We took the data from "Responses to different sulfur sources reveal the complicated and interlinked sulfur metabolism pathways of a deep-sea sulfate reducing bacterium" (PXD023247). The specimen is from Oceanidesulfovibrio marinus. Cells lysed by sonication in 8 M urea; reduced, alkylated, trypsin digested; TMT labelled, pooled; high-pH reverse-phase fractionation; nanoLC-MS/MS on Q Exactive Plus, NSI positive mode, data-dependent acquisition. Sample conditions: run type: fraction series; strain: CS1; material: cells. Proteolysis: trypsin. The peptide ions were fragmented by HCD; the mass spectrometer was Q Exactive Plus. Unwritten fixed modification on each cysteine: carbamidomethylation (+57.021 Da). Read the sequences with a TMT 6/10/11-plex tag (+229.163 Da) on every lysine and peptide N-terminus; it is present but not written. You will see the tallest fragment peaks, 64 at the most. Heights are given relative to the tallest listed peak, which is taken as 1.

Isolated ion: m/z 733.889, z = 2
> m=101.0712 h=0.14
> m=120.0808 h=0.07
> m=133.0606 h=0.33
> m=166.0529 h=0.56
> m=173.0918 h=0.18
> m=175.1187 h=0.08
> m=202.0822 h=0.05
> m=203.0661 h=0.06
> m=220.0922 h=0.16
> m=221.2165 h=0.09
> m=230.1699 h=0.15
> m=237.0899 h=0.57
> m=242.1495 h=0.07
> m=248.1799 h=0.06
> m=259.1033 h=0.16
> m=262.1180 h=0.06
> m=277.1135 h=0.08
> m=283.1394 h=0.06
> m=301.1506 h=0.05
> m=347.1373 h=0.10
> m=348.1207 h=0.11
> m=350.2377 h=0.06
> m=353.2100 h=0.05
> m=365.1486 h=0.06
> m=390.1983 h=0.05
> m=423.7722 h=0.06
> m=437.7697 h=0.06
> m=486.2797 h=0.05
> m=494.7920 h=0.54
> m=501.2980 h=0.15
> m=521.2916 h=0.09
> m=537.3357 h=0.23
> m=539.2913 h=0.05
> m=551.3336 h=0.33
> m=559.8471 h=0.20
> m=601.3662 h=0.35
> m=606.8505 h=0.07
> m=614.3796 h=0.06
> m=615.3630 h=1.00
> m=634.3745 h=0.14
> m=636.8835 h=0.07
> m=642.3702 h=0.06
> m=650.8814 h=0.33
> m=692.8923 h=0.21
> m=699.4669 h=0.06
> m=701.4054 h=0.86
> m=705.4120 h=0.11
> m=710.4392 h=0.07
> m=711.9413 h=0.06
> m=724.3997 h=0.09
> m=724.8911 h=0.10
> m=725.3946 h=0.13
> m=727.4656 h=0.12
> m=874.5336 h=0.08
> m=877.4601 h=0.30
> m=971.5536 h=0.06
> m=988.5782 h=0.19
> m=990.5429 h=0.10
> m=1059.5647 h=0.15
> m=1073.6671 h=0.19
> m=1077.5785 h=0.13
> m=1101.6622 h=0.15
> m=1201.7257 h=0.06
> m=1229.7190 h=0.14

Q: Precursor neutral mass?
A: The expression (m/z − 1.00728) × 2 evaluates to 1465.763 Da.

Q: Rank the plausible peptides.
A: QYLAGDLSLGSN
Confidence: very strong, 99%

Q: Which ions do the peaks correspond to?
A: 101.0712 is immonium Q, 133.0606 is y1+, 202.0822 is y2-H2O+, 203.0661 is y2-NH3+, 220.0922 is y2+, 230.1699 is intact tag, 259.1033 is y3-H2O+, 277.1135 is y3+, 390.1983 is y4+, 521.2916 is b2+, 634.3745 is b3+, 705.4120 is b4+, 877.4601 is b6+, 990.5429 is b7+, 1059.5647 is b8-H2O+, 1077.5785 is b8+